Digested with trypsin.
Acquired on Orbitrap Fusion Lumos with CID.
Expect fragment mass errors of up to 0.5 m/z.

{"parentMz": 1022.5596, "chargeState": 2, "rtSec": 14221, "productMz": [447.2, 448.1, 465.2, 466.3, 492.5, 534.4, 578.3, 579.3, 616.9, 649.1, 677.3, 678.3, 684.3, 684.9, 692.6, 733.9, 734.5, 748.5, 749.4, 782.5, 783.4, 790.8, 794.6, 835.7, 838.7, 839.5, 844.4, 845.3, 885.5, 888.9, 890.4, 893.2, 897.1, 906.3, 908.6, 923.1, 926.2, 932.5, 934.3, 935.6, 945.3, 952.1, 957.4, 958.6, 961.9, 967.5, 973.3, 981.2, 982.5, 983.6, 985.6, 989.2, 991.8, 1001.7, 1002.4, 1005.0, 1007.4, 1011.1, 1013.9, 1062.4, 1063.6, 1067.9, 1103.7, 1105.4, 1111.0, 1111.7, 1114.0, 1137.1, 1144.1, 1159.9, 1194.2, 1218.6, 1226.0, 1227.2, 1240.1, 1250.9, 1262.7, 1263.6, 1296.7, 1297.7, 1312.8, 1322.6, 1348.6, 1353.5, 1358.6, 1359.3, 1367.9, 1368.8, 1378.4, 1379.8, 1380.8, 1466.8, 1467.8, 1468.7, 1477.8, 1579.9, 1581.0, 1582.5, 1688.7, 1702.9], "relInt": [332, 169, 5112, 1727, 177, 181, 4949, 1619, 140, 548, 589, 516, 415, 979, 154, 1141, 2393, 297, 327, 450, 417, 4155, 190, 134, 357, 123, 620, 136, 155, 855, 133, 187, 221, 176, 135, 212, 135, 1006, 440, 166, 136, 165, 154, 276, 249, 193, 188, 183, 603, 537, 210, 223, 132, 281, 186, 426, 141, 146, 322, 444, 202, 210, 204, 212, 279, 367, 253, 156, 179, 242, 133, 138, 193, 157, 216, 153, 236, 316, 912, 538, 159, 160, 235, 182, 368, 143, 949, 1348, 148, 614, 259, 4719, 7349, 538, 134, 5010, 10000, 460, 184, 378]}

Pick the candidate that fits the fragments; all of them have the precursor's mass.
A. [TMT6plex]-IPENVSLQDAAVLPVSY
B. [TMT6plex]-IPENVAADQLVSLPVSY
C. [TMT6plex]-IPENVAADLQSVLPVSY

Chosen: A ([TMT6plex]-IPENVSLQDAAVLPVSY). b and y ion matches: 15 for A, 7 for B and 8 for C.

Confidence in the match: 0.99
Fragment assignments: 465.2: y4 | 578.3: y5 +L | 677.3: y6 +V | 748.5: y7 +A | 1262.7: y12 | 782.5: b5 | 982.5: b7 +SL | 1296.7: b10 +QDA | 1367.9: b11 +A | 1466.8: b12 +V | 1579.9: b13 +L | 447.2: y4-H2O | 466.3: y4 isotope | 579.3: y5 isotope | 1297.7: b10 isotope